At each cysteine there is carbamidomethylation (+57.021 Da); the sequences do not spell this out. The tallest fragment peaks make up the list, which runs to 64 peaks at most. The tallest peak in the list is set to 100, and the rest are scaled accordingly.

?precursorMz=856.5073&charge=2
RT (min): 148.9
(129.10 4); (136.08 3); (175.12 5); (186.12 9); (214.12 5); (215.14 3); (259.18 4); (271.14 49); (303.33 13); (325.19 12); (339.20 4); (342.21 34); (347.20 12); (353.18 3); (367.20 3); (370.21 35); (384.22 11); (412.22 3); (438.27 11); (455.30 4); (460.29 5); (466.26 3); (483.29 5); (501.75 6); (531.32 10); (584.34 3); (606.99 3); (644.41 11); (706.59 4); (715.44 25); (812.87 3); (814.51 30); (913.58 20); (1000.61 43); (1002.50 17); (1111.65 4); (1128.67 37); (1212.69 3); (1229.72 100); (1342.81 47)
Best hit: VGNVITQSVVALAIATR, 99%
Modifications: none; Molecular formula: C75H134N22O23; Monoisotopic mass: 1710.9992 Da; Mass error: +0.5 ppm; Bonds covered: 13 of 16; Source protein: OorC subunit of 2-oxoglutarate:acceptor oxidoreductase (NAMH_1226, B9L5I1); Location: 125-141; Order not fixed by the main ion series: V1-N3, A15-T16
Peak annotations: [(175.12, "y1"), (347.20, "y3"), (460.29, "y4"), (531.32, "y5"), (644.41, "y6"), (715.44, "y7"), (814.51, "y8"), (913.58, "y9"), (1000.61, "y10"), (1128.67, "y11"), (1229.72, "y12"), (1342.81, "y13"), (271.14, "b3"), (370.21, "b4"), (483.29, "b5"), (584.34, "b6"), (1111.65, "y11-NH3"), (1212.69, "y12-NH3"), (353.18, "b4-NH3"), (466.26, "b5-NH3"), (129.10, "a2"), (342.21, "a4"), (455.30, "a5"), (186.12, "internal NV-CO"), (214.12, "internal NV"), (215.14, "internal IT"), (384.22, "internal GNVI")]

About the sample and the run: Taxon: Nautilia sp. PV-1. Cells lysed in Laemmli buffer with sonication and urea, SDS-PAGE gel bands trypsin-digested, peptides desalted on a precolumn and separated on a 75 µm nano column; label-free spectral counting on Q Exactive HF with nanoelectrospray. Recorded for this sample: strain: PV-1; material: cells; genome: NZ_CP026530. The protease used was trypsin. Acquisition instrument: Q Exactive HF.